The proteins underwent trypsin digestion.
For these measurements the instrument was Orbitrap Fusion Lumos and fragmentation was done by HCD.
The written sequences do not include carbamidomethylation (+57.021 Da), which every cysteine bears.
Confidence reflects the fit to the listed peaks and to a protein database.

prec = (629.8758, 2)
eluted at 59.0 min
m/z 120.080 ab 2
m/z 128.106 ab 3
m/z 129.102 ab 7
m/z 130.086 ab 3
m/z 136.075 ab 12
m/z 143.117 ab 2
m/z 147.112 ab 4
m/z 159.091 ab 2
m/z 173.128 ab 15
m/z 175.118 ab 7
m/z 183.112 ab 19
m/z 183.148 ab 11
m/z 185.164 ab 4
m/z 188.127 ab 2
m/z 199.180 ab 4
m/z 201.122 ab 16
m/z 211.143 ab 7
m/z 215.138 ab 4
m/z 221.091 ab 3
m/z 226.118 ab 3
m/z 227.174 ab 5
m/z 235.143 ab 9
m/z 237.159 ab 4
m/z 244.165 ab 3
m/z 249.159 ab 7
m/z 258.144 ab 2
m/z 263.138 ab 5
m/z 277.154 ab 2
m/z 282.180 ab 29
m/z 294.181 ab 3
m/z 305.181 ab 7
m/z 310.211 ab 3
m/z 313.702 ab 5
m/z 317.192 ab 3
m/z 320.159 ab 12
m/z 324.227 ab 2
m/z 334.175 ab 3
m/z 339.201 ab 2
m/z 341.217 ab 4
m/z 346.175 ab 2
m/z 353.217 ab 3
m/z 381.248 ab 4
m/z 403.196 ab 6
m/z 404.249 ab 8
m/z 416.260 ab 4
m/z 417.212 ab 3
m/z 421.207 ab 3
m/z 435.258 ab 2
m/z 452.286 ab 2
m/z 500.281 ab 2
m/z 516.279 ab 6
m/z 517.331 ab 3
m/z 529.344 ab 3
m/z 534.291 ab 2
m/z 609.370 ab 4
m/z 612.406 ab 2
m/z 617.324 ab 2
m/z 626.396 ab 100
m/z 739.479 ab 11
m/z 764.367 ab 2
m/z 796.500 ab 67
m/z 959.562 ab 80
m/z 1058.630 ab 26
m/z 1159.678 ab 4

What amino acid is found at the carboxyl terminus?
Arginine [R].

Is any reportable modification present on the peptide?
No modifications to list.

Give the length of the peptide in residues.
12 residues long.

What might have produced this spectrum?
VTVYGLPIVAAR
P(correct): 99%

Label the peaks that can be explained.
136.075 (imm. Y); 173.128 (a(2)); 175.118 (y(1)); 183.112 (b(2)-H2O); 183.148 (LP-CO internal); 201.122 (b(2)); 211.143 (LP internal); 221.091 (YG internal); 235.143 (VY-CO internal); 263.138 (VY internal); 282.180 (b(3)-H2O); 310.211 (PIV internal); 313.702 (y(6)++); 317.192 (y(3)); 320.159 (VYG internal); 324.227 (LPI internal); 334.175 (YGL internal); 381.248 (GLPI internal); 416.260 (y(4)); 421.207 (TVYG internal); 452.286 (PIVAA internal); 529.344 (y(5)); 609.370 (y(6)-NH3); 626.396 (y(6)); 739.479 (y(7)); 796.500 (y(8)); 959.562 (y(9)); 1058.630 (y(10)); 1159.678 (y(11))

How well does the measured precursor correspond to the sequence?
Calculation gives m/z 629.8795, hence an error of -5.9 ppm.

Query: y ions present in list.
y1, y3, y4, y5, y6, y7, y8, y9, y10 and y11.

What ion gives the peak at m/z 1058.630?
m/z 1058.630 is labelled y(10), which refers to the last 10 residues (VYGLPIVAAR), charge 1+.

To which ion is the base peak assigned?
Assignment for m/z 626.396: y(6), i.e. the last 6 residues (PIVAAR), charge 1+.